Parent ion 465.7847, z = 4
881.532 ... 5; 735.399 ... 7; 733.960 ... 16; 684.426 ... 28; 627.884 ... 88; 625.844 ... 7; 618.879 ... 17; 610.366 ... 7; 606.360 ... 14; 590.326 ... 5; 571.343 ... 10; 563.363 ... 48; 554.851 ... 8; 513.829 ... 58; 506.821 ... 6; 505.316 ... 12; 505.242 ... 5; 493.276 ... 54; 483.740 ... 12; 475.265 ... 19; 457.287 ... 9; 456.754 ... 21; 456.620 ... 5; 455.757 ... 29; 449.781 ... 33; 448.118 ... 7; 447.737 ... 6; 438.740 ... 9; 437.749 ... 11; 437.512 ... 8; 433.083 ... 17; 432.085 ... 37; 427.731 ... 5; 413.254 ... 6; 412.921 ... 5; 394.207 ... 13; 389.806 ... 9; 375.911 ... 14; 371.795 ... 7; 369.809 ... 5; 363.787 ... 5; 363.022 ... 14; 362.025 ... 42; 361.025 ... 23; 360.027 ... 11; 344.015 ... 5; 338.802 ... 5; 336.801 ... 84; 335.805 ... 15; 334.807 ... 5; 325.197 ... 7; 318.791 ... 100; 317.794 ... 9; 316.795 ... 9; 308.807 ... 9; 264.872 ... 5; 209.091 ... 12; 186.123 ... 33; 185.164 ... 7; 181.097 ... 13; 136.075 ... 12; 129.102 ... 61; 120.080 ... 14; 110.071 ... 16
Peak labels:
- y11++, 627.884
- y9++, 513.829
- b5, 493.276
- y10++, 563.363
- y8++, 449.781
- y12++, 684.426
- b5-H2O, 475.265
- y11-H2O++, 618.879
- y13++, 733.960
- y10+++, 375.911
- b6, 606.360
- a2, 181.097
- b4, 394.207
- b2, 209.091
- y9-NH3++, 505.316
- y10-NH3++, 554.851
- b7, 735.399
- y8-NH3, 881.532
- y12+++, 456.620
Best match: [-17.0265]-QPGKVIEVKAKRRTGPL (good)
Mods: cyclisation to pyroglutamate on the N-terminus
Formula: C83H146N26O22
Matched intensity: 39%
Bonds covered: 7 of 16
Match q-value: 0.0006
Source protein: Ester hydrolase C11orf54 (C11orf54, Q9H0W9)
Position in protein: 166-182
Species: Homo sapiens
Neutral mass: 1859.110 Da
Residues whose order the peaks leave open: Q1-P2, G3-K4, A10-L17

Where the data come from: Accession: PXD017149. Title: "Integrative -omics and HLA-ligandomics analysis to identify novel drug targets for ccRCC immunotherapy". Taxon: Homo sapiens. Recorded for this sample: material: tumor tissue; clinical group: clear cell renal cell carcinoma; extract: HLA class II peptides (Tü39 and L243 immunoprecipitation). Prep note: protease digestion skipped. Data were collected with HCD fragmentation on LTQ Orbitrap.